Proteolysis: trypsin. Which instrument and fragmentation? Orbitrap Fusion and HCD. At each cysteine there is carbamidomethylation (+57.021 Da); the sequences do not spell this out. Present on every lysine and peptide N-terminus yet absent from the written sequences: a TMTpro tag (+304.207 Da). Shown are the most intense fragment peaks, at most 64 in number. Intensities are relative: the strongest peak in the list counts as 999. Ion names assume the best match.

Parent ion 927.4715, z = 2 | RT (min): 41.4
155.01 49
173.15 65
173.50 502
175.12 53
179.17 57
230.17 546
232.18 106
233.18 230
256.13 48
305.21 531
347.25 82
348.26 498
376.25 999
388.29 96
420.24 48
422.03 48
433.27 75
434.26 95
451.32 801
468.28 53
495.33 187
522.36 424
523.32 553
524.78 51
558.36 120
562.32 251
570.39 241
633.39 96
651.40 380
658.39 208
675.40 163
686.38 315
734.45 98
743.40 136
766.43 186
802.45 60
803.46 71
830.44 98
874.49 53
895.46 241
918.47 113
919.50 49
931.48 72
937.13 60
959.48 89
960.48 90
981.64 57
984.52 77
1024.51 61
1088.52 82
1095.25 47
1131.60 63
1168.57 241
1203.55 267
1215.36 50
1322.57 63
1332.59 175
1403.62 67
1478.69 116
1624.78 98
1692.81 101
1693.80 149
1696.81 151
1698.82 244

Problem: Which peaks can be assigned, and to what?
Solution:
y1 +K	451.32
y2 +A	522.36
y3 +E	651.40
y4 +D	766.43
y5 +E	895.46
y6 +E	1024.51
y8 +GS	1168.57
y10 +FY	1478.69
b1 +A	376.25
b2 +F	523.32
b3 +Y	686.38
b4 +G	743.40
b5 +S	830.44
b6 +E	959.48
b7 +E	1088.52
b8 +D	1203.55
b9 +E	1332.59
b10 +A	1403.62
y3-H2O	633.39
a1	348.26
a2	495.33
a3	658.39
a5	802.45
a6	931.48
p-H2O^2	918.47
whole tag	305.21
b6 13C	960.48

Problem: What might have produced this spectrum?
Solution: AFYGSEEDEAK
P(correct): 0.99

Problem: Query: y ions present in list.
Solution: y1, y2, y3, y4, y5, y6, y8 and y10.

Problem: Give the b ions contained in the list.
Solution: b1, b2, b3, b4, b5, b6, b7, b8, b9 and b10.